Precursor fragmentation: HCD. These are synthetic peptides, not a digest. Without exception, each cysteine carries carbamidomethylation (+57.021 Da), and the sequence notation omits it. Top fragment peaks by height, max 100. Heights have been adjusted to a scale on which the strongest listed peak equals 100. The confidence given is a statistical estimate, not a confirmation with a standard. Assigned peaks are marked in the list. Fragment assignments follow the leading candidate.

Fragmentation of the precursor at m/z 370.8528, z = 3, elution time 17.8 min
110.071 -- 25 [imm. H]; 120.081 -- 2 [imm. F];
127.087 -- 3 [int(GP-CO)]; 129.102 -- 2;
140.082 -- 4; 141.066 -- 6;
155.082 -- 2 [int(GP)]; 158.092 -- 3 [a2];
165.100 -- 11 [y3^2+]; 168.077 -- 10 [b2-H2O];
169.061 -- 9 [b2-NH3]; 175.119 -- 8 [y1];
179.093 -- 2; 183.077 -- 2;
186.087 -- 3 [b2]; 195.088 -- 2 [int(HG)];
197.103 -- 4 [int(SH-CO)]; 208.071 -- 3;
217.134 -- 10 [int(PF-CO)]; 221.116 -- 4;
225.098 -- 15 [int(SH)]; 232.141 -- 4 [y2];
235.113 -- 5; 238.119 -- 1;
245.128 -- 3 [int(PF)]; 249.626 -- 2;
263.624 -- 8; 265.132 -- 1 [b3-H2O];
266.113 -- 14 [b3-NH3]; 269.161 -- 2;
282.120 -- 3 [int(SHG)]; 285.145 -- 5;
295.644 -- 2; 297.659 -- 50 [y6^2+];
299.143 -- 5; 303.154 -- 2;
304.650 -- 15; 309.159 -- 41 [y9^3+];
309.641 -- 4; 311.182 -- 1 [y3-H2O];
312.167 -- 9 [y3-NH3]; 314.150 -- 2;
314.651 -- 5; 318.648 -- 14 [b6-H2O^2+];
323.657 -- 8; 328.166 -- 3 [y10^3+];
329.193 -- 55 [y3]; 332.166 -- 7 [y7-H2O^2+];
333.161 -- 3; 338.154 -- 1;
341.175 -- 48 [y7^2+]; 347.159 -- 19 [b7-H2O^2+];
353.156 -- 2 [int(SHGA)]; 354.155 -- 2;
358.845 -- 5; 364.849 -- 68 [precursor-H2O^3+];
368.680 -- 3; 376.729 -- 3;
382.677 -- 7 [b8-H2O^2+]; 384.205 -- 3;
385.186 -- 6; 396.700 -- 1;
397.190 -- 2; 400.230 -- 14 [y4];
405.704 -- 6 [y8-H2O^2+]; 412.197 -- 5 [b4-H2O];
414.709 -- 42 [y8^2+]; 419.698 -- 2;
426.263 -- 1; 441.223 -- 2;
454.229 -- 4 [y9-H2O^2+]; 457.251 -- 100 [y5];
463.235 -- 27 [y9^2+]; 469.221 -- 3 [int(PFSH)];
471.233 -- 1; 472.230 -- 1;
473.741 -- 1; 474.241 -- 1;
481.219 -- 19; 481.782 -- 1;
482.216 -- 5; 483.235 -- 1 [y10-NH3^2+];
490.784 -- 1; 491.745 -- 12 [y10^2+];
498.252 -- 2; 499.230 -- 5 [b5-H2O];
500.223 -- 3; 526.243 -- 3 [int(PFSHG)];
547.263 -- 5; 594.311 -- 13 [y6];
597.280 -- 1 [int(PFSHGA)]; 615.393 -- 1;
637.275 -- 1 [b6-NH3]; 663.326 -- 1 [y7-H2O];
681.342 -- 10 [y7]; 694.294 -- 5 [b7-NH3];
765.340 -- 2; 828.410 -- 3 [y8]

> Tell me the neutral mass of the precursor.
Computed: 1109.537 Da. Method: (m/z − 1.00728) × 3.

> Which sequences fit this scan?
QGPFSHGAPGR - 99%